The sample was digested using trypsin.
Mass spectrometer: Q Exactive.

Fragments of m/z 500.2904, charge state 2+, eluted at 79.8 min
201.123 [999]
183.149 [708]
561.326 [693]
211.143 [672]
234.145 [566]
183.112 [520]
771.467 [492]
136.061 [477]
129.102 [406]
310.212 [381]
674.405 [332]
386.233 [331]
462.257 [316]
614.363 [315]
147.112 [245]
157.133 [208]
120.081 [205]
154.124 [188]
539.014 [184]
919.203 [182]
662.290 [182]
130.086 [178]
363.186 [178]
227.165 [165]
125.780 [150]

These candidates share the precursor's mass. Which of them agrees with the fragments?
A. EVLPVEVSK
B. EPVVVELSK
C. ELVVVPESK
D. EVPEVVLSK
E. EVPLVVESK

E
Ion types: b and y; matched: 6 for A, 3 for B, 3 for C, 5 for D and 8 for E.

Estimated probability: 99%
Assignments:
129.10	y1-H2O
130.09	y1-NH3
147.11	y1
183.15	internal PL-CO
201.12	a2
211.14	internal PL
234.15	y2
310.21	internal VPL
363.19	y3
386.23	y7++
462.26	y4
561.33	y5
674.41	y6
771.47	y7